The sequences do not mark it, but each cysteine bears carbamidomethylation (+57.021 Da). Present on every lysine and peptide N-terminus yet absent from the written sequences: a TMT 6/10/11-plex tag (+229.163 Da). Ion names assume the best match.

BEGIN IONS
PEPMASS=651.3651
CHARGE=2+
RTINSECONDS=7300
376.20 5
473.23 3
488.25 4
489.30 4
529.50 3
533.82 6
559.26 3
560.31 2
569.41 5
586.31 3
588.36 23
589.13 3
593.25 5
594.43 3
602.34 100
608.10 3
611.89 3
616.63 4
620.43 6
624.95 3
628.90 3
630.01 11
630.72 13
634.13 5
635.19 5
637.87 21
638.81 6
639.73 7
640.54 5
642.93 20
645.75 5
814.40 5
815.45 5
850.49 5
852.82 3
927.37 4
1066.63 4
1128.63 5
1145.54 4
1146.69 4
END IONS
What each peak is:
y4 488.25
b3 586.31
b5 814.40
b3-NH3 569.41
Proposed peptides:
1. LENVELAER - leaning
2. GALGGSGRGGAGR - doubtful
Measured neutral mass: 1300.716 Da

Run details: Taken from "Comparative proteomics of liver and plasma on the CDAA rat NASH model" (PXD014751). The sample was taken from Rattus norvegicus. Sample details: strain: Han Wistar (RjHan:WI); time: 12 weeks on diet; diet: CDAA and CSAA animals mixed in one TMT plex. The digest was prepared with trypsin. Recorded with CID fragmentation (instrument: Orbitrap Fusion Lumos). Expect fragment mass errors of up to 0.5 m/z.